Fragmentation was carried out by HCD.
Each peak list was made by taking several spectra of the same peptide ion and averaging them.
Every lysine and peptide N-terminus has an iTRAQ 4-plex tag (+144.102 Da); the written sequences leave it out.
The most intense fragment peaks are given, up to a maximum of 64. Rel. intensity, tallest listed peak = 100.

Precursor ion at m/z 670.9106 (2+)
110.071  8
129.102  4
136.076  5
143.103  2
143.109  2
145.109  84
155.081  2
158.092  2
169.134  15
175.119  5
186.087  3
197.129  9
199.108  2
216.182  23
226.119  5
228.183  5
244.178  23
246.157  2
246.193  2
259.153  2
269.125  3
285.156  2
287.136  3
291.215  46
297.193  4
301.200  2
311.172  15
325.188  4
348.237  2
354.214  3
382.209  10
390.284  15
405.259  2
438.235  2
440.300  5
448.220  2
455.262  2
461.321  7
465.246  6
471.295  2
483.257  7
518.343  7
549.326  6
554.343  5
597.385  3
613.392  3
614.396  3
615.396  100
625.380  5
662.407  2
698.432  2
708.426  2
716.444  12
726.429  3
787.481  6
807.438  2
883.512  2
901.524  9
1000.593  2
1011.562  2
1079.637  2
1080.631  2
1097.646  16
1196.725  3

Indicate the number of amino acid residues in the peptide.
The peptide is 11 residues long.

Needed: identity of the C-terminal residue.
K, that is, lysine.

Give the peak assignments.
| m/z | ion |
|---|---|
| 291.215 | y1 +K |
| 390.284 | y2 +V |
| 461.321 | y3 +A |
| 518.343 | y4 +G |
| 615.396 | y5 +P |
| 716.444 | y6 +T |
| 787.481 | y7 +A |
| 901.524 | y8 +N |
| 1000.593 | y9 +V |
| 1097.646 | y10 +P |
| 549.326 | y10++ |
| 244.178 | b1 +V |
| 440.300 | b3 +PV |
| 554.343 | b4 +N |
| 625.380 | b5 +A |
| 726.429 | b6 +T |
| 698.432 | y6-H2O |
| 883.512 | y8-H2O |
| 1079.637 | y10-H2O |
| 216.182 | a1 |
| 597.385 | a5 |
| 155.081 | int(PG) |
| 158.092 | int(NA-CO) |
| 169.134 | int(PV-CO) |
| 186.087 | int(NA) |
| 197.129 | int(PV) |
| 199.108 | int(TP) |
| 226.119 | int(PGA) |
| 269.125 | int(NAT-H2O) |
| 285.156 | int(VNA) |
| 287.136 | int(NAT) |
| 311.172 | int(PVN) |
| 325.188 | int(PGAV) |
| 382.209 | int(PVNA) |
| 483.257 | int(PVNAT) |
| 145.109 | intact tag |
| 1080.631 | y10-H2O 13C |

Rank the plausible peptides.
1) VPVNATPGAVK (0.99)